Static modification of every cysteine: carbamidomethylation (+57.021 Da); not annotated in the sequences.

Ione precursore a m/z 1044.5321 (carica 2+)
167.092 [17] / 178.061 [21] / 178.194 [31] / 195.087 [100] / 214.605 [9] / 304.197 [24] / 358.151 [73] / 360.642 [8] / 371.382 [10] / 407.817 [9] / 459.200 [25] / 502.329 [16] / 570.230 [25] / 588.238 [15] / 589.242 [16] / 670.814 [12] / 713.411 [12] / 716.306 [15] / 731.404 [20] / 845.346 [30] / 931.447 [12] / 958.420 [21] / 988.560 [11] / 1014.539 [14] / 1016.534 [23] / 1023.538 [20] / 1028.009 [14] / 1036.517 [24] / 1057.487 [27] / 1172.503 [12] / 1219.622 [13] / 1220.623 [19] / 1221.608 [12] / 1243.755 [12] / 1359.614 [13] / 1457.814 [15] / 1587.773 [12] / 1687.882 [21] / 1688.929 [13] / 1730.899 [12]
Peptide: GHYTEGAELVDSVLDVVR[Deamidated]K
Assignment confidence: very likely, 85%
Theoretical neutral mass: 2087.0535 Da
Precursor mass error: -1.8 ppm
Bonds covered: 11 of 18
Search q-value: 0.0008
Neutral mass: 2087.050 Da
Assignments: y2 304.20; y4 502.33; y16 1730.90; b2 195.09; b3 358.15; b4 459.20; b5 588.24; b7 716.31; b8 845.35; b9 958.42; b10 1057.49; b11 1172.50; y6-NH3 713.41; y9-NH3 1014.54; b5-H2O 570.23; b13-H2O²⁺ 670.81; a2 167.09

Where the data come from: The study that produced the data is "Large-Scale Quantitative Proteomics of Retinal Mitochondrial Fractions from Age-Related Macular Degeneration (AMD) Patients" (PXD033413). Source species: Homo sapiens. Sample details: material: retinal pigment epithelium, organelle-enriched fraction; clinical group: no AMD (Minnesota Grading System stage 1). For digestion, trypsin was used. What were the spectra measured on? Orbitrap Fusion Lumos.